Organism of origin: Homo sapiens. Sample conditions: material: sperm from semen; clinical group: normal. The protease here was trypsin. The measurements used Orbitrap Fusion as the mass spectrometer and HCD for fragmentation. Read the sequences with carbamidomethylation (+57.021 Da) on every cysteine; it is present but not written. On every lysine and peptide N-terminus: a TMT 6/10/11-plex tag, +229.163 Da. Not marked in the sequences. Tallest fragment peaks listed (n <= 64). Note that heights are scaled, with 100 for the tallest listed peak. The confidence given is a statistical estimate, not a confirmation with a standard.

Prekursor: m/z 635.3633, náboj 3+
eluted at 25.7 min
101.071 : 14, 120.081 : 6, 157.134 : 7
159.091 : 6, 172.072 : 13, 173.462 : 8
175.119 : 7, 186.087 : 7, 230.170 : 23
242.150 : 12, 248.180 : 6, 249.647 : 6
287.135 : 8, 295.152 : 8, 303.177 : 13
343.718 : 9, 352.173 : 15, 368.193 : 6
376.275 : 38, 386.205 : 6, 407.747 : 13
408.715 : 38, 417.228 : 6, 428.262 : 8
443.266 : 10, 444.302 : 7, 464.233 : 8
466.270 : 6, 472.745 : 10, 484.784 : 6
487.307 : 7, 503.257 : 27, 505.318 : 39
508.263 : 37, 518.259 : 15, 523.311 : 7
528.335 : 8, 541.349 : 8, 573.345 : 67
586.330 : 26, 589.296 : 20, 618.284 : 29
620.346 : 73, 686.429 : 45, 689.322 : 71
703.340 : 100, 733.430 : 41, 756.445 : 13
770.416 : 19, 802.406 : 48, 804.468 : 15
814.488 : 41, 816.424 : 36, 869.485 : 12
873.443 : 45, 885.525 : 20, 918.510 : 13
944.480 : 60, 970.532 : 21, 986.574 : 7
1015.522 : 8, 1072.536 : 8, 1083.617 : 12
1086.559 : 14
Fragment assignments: y3 = 620.346, b3 = 573.345, b4 = 686.429, b5 = 814.488, y4 = 733.430, y2 = 505.318, y1 = 376.275, tag ion = 230.170, b6 = 885.525, y5 = 804.468, immonium Q = 101.071, y6 = 918.510, internal-ATN = 287.135, b7 = 986.574, b2 = 444.302, y2-H2O = 487.307
Peptide: TIEIQATNALDEK (very high, 99%)
Mods: only the fixed ones
Elemental formula: C77[13C]8H144N18[15N]2O28
Calculated monoisotopic mass: 1903.0668 Da
Matched intensity: 34%
Bond coverage: 11 of 12
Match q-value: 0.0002
Protein: Leucine zipper transcription factor-like protein 1 (LZTFL1, Q9NQ48)
Residues: 170-182
Taxon: Homo sapiens
Neutral mass: 1903.068 Da
Order taken from the database: T1-I2